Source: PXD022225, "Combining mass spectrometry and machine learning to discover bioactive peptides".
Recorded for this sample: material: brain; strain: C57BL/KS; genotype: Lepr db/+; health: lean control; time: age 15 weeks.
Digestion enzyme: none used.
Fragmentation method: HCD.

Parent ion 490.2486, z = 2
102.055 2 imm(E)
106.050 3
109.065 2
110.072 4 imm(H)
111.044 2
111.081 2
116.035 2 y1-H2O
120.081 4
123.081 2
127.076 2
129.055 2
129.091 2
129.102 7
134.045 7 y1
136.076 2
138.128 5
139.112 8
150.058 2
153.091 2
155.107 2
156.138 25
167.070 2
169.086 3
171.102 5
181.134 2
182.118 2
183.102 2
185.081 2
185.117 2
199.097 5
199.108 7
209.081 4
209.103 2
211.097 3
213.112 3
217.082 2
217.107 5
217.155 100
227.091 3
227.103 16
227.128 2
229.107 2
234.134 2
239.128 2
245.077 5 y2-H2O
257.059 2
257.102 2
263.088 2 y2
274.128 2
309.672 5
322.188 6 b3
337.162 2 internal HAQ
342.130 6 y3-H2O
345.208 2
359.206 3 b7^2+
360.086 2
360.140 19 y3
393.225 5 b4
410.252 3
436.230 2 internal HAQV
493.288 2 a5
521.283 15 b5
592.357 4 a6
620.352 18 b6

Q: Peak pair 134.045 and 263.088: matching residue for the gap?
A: Observed difference: 129.043. Matching residue: glutamate (E). Residue mass: 129.043.

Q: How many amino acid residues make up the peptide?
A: It contains 9 residues.

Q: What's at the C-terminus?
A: Aspartate [D].

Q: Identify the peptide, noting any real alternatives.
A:
1. AIHAQVPED 0.99

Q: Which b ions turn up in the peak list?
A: b3, b4, b5, b6 and b7.